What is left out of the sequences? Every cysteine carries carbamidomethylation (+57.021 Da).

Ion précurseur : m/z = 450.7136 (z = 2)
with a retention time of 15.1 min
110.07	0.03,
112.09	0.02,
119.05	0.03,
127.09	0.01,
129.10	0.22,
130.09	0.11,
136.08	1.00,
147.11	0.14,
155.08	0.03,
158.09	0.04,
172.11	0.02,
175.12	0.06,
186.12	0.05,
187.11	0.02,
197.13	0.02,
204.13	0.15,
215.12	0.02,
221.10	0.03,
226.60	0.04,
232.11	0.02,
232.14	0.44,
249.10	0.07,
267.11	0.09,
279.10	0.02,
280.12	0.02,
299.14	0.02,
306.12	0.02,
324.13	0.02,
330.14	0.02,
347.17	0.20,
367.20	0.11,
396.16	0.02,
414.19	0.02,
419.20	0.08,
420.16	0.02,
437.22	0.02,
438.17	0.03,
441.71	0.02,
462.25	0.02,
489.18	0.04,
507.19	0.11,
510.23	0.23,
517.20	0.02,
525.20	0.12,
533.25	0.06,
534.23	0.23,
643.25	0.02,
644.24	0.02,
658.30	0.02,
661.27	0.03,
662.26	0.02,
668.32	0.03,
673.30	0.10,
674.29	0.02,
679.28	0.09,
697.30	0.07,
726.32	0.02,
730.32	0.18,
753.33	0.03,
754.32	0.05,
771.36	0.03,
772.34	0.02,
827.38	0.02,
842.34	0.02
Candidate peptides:
  RFDN[Deamidated]YGK (0.95)
PTMs: deamidation on N4
Chemical formula: C40H57N11O13
Calculated mass: 899.4137 Da
Precursor error: -1.2 ppm
Explained intensity: 49%
Backbone bonds with an ion: 4 of 6
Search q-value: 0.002
Observed mass: 899.413 Da
Fragment annotation: R-17 immonium 112.09, y1-18 129.10, y1-17 130.09, Y immonium 136.08, y1 147.11, y2-18 186.12, y2-17 187.11, y2 204.13, internal N[Deamidated]Y 279.10, y3 367.20, b3 419.20, precursor-18^2 441.71, b4-17 517.20, b4 534.23, b5-18 679.28, b5 697.30, a6 726.32, b6 754.32

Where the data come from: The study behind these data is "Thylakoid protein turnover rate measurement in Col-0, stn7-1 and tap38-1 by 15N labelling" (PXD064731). Species of origin: Arabidopsis thaliana. The sample: strain: Col-0; genotype: wild type; treatment: 15N metabolic labelling. The protein sample was treated with trypsin for digestion. Spectra were recorded on Orbitrap Exploris 240 using HCD fragmentation.